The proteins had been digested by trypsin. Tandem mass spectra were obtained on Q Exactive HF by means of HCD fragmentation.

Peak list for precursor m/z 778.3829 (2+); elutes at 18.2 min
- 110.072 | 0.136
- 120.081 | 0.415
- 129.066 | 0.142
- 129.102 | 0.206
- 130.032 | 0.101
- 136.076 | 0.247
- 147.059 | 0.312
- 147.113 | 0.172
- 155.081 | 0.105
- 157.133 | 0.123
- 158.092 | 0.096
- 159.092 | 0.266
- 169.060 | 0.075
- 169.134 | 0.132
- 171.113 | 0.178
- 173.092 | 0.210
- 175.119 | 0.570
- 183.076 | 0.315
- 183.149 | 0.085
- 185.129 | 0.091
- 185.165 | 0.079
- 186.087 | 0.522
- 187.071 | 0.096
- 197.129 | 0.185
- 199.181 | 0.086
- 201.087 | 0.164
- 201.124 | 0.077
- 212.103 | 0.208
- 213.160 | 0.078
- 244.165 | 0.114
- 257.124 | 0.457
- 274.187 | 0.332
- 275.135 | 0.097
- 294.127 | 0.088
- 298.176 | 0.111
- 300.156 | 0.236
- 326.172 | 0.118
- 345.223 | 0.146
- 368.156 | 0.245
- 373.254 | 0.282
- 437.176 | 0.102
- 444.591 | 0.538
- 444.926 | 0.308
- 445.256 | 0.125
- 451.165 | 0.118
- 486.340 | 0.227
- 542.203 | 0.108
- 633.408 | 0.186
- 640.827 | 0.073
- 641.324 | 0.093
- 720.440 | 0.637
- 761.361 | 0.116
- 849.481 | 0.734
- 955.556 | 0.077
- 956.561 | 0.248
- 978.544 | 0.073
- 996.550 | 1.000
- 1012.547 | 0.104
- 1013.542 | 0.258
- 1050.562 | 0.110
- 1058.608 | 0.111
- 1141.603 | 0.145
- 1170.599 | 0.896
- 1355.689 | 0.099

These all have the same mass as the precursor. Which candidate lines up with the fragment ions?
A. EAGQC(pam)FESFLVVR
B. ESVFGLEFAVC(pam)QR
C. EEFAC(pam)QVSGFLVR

Pick A, EAGQC(pam)FESFLVVR. Per candidate, the matched b and y ions number 11 for A, 1 for B and 2 for C.

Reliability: very likely
Assignments: y8 = 996.550, y9 = 1170.599, y7 = 849.481, y6 = 720.440, y1 = 175.119, internal GQ = 186.087, internal AGQ = 257.124, imm. F = 120.081, y2 = 274.187, b2-18 = 183.076, y3 = 373.254, b4-18 = 368.156, y4 = 486.340, a2 = 173.092, y5 = 633.408, b2 = 201.087, internal AG = 129.066, internal C(pam)FE = 451.165, b5-18 = 542.203, y11 = 1355.689, y1-17 = 158.092, y10-17^2 = 641.324, internal LV-28 = 185.165, internal LV = 213.160, y10-18^2 = 640.827, y8-18 = 978.544